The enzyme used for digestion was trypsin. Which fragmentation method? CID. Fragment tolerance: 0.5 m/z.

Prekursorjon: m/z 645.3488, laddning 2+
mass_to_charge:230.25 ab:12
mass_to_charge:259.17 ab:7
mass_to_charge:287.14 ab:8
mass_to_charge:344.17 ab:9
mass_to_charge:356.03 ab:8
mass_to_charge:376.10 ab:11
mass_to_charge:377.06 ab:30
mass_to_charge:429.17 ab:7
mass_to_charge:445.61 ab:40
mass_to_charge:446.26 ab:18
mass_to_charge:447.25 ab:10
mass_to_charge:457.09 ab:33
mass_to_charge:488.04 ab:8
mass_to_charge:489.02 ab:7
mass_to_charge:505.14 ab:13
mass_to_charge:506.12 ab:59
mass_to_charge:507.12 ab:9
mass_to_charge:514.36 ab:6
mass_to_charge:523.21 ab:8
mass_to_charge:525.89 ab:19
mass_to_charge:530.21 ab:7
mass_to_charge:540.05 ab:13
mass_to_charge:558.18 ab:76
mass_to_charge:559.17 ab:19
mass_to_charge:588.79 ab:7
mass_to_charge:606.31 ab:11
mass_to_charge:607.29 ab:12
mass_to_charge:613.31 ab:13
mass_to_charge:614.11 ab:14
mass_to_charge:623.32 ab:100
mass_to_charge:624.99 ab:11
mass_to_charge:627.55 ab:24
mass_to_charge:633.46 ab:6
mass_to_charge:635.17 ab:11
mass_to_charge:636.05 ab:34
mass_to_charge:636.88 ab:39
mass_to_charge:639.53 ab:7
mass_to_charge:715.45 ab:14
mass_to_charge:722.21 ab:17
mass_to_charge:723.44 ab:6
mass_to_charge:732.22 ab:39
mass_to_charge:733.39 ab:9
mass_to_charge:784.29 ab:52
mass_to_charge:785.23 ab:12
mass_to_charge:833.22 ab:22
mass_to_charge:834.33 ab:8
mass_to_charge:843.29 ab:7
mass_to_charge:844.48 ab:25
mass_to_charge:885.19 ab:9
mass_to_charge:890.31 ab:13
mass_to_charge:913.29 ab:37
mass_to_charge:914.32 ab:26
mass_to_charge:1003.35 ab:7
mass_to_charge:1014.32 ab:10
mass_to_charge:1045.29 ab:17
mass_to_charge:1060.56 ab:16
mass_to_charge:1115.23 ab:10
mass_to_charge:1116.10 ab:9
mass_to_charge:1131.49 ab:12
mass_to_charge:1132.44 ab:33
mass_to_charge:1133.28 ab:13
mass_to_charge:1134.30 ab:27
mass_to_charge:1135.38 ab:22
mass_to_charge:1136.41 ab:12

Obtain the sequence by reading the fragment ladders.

From precursor m/z 645.3488 and charge 2+, the neutral mass comes to 1288.683 Da.

y ions, from the C-terminus, starting at water plus a proton (19.018):
y 377.06: +358.04 = residues left unassigned
y 506.12: +129.06 = E
y 635.17: +129.05 = E
y 732.22: +97.05 = P
y 833.22: +101.00 = T
y 1003.35: +170.13 = a gap consistent with A + V, or G + L/I
Spacing between the final y ion and MH+: 286.34 = G with the terminal +229.16

b series | from N-terminus | start H+ (1.007):
b1 287.14: +286.13 = G with the terminal +229.16
b2 344.17: +57.03 = G
b3 457.09: +112.92 = L/I
b4 558.18: +101.09 = T
b6 784.29: +226.11 = a gap consistent with E + P, or L/I + L/I
b7 913.29: +129.00 = E
b8 1014.32: +101.03 = T
MH+ - H2O - last b ion: 257.36 = a gap consistent with A + W, or C(+57.02) + P, or E + Q, or R + T

Putting the steps together: (tmt)-GGLTPEET(257.36 Da). This is not a full sequence. L is written for L/I.

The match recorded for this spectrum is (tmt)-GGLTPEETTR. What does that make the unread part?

257.36: TR, 257.149 by calculation
The peptide's calculated mass is 1288.683 Da.

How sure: near certain
Matched peaks:
b1	287.14
b2	344.17
y3	377.06
a3	429.17
b3	457.09
y4-H2O	488.04
y4	506.12
y4 M+1	507.12
a4	530.21
b4	558.18
b4 M+1	559.17
y5	635.17
parent-H2O²⁺	636.05
y6	732.22
y6 M+1	733.39
b6	784.29
b6 M+1	785.23
y7	833.22
y7 M+1	834.33
b7	913.29
b7 M+1	914.32
y9	1003.35
b8	1014.32